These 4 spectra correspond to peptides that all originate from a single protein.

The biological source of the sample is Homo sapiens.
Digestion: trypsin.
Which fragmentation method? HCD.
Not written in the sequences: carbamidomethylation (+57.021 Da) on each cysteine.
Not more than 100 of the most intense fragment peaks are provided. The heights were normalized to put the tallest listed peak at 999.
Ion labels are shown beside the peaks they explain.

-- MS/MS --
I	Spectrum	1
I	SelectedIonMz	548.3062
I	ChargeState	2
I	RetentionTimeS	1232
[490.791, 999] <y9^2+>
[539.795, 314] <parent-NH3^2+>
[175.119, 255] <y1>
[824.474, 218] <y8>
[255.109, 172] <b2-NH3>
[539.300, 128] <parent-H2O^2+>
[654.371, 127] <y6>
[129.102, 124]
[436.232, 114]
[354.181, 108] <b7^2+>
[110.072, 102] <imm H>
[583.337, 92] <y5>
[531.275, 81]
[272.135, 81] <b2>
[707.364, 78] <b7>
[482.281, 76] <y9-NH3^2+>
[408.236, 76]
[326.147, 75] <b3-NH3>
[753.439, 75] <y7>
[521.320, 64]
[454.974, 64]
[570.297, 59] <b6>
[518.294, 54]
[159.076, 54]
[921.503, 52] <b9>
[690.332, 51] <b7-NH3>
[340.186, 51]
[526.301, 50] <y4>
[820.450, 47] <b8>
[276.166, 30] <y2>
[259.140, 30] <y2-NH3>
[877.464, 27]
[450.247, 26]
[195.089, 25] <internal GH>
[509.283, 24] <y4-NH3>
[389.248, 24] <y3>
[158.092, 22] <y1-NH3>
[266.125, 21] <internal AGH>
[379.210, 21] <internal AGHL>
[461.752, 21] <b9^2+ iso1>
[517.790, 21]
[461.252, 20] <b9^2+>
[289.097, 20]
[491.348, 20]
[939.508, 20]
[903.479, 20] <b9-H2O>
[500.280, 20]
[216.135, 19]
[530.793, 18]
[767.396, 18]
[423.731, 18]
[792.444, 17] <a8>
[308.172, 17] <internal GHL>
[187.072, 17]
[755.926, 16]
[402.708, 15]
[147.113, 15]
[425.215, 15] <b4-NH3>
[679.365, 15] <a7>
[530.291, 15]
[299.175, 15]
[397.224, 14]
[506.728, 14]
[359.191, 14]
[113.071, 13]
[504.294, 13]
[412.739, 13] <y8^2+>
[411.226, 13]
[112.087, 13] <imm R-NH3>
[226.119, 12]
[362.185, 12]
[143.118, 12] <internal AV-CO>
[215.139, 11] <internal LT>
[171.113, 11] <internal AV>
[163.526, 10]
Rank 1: DRAVAGHLTR (99%)

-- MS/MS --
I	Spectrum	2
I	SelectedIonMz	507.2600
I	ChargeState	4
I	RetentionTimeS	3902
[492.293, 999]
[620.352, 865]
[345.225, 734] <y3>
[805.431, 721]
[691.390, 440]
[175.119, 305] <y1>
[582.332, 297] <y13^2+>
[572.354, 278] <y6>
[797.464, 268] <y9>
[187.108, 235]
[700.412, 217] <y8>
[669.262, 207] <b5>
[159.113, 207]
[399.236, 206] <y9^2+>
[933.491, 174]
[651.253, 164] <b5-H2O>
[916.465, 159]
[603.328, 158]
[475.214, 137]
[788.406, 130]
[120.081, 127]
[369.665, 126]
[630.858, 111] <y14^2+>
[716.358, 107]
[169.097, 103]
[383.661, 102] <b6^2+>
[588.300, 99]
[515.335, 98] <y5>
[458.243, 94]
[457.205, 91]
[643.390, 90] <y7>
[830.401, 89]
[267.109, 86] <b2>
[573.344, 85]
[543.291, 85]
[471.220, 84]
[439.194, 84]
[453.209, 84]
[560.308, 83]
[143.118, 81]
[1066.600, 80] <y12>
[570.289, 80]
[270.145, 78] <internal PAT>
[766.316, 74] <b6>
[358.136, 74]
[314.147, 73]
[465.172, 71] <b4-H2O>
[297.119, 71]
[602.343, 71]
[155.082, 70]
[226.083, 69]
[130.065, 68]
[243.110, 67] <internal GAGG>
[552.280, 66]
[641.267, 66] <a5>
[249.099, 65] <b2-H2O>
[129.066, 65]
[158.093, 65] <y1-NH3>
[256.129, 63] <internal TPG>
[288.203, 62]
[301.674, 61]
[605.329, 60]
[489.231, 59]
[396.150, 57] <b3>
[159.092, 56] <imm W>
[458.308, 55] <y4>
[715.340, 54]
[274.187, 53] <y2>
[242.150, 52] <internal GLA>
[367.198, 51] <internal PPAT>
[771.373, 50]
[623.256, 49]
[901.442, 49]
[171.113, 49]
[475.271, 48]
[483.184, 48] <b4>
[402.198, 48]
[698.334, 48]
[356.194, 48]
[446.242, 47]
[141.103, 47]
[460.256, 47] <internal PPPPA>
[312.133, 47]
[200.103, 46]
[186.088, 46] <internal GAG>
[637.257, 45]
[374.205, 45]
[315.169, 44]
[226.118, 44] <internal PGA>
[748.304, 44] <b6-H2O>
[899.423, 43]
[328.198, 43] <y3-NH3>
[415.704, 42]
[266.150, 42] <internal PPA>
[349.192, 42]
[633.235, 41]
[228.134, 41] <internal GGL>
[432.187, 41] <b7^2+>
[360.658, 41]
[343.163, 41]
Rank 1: EHESWPPPPATPGAGGLAVR (99%)
Probably co-isolated: VSSSGGLQNAQFGIR, 3+, precursor 507.60. Ions: 187.108 = b2; 288.203 = y2; 475.214 = b6; 492.293 = y4; 588.300 = b7; 620.352 = y5; 691.390 = y6; 716.358 = b8; 805.431 = y7; 830.401 = b9; 901.442 = b10; 933.491 = y8

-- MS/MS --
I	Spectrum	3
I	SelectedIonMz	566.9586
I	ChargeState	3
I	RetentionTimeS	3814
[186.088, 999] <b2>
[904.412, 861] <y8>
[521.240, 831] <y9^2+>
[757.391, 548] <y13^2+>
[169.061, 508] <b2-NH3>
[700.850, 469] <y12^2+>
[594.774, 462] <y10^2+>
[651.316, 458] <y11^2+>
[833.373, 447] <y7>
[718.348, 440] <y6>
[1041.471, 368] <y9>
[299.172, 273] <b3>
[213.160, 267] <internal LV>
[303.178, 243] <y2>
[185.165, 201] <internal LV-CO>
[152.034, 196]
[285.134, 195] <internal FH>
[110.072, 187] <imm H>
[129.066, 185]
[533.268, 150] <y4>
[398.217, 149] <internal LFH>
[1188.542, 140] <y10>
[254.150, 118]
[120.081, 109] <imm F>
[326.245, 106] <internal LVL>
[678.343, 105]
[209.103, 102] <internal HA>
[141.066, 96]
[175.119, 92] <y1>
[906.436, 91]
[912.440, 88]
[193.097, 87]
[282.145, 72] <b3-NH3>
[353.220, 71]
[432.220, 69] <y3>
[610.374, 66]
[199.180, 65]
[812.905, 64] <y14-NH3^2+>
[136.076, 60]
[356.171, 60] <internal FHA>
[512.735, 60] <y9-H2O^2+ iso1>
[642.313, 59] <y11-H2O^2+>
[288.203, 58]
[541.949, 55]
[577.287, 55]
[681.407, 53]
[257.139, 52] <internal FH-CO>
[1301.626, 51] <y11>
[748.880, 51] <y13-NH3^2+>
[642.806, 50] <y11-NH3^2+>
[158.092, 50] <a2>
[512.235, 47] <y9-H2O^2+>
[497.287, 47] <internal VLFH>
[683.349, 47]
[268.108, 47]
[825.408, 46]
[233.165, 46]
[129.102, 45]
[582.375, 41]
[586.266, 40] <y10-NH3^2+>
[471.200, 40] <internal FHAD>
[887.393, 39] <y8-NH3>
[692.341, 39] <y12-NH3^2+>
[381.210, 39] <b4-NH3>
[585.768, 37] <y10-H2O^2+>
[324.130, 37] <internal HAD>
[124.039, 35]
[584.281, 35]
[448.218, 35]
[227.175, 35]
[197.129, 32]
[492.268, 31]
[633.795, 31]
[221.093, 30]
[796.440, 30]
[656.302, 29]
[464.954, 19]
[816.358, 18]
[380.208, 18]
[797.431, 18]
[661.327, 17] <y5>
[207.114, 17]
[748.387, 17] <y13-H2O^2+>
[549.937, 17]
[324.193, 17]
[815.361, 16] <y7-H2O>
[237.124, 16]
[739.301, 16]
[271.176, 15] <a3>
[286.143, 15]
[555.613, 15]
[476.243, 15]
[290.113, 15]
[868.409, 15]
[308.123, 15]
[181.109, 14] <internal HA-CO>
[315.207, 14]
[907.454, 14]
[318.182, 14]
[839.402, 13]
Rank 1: GQLVLFHADGQTEQR (99%)

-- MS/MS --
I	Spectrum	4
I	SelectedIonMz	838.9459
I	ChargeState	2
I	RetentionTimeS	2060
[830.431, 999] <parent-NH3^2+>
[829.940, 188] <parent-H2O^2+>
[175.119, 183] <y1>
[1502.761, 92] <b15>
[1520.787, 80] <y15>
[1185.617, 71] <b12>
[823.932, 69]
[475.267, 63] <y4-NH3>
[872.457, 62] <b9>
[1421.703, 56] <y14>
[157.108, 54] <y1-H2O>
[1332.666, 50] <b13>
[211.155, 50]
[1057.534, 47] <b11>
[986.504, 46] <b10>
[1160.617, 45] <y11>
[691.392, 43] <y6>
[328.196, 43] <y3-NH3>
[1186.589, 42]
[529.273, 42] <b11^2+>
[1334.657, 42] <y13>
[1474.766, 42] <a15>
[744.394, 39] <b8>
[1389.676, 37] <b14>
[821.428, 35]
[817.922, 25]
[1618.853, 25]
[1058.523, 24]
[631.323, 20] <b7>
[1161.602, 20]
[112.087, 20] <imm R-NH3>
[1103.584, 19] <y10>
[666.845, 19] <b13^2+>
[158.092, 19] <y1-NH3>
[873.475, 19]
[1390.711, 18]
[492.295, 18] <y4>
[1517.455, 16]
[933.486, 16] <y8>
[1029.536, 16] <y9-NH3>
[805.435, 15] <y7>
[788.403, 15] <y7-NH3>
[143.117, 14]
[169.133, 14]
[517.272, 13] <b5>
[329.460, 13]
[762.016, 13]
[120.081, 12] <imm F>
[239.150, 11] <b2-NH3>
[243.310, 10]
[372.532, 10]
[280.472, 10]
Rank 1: RVSSSGGLQNAQFGIR (99%)

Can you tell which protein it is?
N-acetylglucosamine-1-phosphodiester alpha-N-acetylglucosaminidase (NAGPA, Q9UK23).

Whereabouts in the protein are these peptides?
EHESWPPPPATPGAGGLAVR (60-79), DRAVAGHLTR (87-96), RVSSSGGLQNAQFGIR (158-173), GQLVLFHADGQTEQR (249-263).

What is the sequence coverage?
12% of the sequence (61 out of 515 residues).